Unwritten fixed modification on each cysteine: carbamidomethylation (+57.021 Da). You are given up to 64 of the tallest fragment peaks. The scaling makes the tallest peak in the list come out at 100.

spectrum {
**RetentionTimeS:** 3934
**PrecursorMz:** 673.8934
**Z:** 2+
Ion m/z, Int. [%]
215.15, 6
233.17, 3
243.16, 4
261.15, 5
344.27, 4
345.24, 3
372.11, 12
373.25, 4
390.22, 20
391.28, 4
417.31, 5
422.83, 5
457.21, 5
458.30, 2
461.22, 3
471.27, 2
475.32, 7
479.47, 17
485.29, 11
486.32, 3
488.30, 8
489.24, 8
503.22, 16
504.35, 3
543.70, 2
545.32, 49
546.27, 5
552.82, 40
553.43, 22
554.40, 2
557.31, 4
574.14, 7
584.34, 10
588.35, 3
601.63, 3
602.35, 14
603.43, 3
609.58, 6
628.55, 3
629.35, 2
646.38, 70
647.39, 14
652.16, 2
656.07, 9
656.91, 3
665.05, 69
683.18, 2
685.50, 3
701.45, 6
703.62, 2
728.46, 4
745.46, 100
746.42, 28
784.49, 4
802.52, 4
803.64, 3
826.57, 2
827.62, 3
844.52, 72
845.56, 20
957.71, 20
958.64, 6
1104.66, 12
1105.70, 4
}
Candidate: EIFLVVTGANKR, 50% / EIFIVVTGANKR, 50%
Mass alone cannot separate the I and L versions.
Measured neutral mass: 1345.772 Da
Annotation (best match): 215.15 = a2 | 243.16 = b2 | 372.11 = b3-18 | 390.22 = b3 | 391.28 = b3 M+1 | 417.31 = y3 | 422.83 = y8(2+) | 471.27 = y4-17 | 475.32 = a4 | 479.47 = y9(2+) | 485.29 = b4-18 | 488.30 = y4 | 503.22 = b4 | 504.35 = b4 M+1 | 545.32 = y5 | 546.27 = y5 M+1 | 552.82 = y10(2+) | 584.34 = b5-18 | 602.35 = b5 | 603.43 = b5 M+1 | 646.38 = y6 | 647.39 = y6 M+1 | 665.05 = precursor-18(2+) | 701.45 = b6 | 728.46 = y7-17 | 745.46 = y7 | 746.42 = y7 M+1 | 784.49 = b7-18 | 802.52 = b7 | 803.64 = b7 M+1 | 826.57 = y8-18 | 844.52 = y8 | 845.56 = y8 M+1 | 957.71 = y9 | 958.64 = y9 M+1 | 1104.66 = y10 | 1105.70 = y10 M+1

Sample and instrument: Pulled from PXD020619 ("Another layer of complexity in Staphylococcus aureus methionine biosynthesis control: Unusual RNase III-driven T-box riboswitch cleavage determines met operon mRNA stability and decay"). The sample under study is from Staphylococcus aureus subsp. aureus str. Newman. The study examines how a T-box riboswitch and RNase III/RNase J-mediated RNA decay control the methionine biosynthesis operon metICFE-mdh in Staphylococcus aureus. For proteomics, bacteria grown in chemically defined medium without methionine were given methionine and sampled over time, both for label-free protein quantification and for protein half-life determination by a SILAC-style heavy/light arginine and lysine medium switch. The sample: strain: Newman; material: cells; medium: chemically defined medium without methionine; treatment: methionine addition after methionine deprivation; dose: 10 mM methionine; time: 60 min after methionine addition; method: Orbitrap Elite, label-free. Proteins were digested with trypsin. The peptide ions were fragmented by CID. Fragment m/z values are accurate only to about 0.5.